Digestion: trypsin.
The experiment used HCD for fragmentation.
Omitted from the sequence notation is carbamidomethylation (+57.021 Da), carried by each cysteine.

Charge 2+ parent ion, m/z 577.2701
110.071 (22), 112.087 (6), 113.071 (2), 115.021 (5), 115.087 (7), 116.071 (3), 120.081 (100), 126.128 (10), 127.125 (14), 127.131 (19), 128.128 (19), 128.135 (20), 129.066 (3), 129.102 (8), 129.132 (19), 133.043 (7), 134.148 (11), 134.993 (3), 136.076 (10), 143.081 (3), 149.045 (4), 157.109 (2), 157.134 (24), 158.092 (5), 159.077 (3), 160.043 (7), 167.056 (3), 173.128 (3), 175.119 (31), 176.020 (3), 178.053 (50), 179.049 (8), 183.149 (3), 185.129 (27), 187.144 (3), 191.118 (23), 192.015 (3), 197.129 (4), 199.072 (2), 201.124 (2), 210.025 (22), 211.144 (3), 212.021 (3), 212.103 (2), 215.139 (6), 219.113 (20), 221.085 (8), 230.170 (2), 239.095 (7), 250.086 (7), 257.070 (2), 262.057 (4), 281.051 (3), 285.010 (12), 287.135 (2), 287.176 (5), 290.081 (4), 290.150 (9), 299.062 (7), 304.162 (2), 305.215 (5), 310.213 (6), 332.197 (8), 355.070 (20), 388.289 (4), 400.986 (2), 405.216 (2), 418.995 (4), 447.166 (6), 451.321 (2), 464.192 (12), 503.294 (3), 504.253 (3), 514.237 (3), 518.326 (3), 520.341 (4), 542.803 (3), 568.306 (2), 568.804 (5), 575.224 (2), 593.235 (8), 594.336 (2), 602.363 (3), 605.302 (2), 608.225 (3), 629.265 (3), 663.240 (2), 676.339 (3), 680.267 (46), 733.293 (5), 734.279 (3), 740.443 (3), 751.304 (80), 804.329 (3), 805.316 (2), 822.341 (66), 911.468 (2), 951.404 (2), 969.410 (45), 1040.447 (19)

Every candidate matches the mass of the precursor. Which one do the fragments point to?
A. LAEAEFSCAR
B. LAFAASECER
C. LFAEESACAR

Final answer: B, LAFAASECER.

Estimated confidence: 99%
Peak identities: imm(R-NH3) (112.087), AA-CO internal (115.087), imm(F) (120.081), imm(C(cam)) (133.043), AA internal (143.081), y1-H2O (157.109), a2 (157.134), y1-NH3 (158.092), AS internal (159.077), y1 (175.119), b2 (185.129), AF-CO internal (191.118), AF internal (219.113), y2-NH3 (287.135), EC internal (290.081), AFA internal (290.150), y2 (304.162), b3 (332.197), y3-NH3 (447.166), y3 (464.192), y4-H2O (575.224), y4 (593.235), y5-NH3 (663.240), y5 (680.267), y6-H2O (733.293), y6-NH3 (734.279), y6 (751.304), y7-H2O (804.329), y7-NH3 (805.316), y7 (822.341), y8-H2O (951.404), y8 (969.410), y9 (1040.447)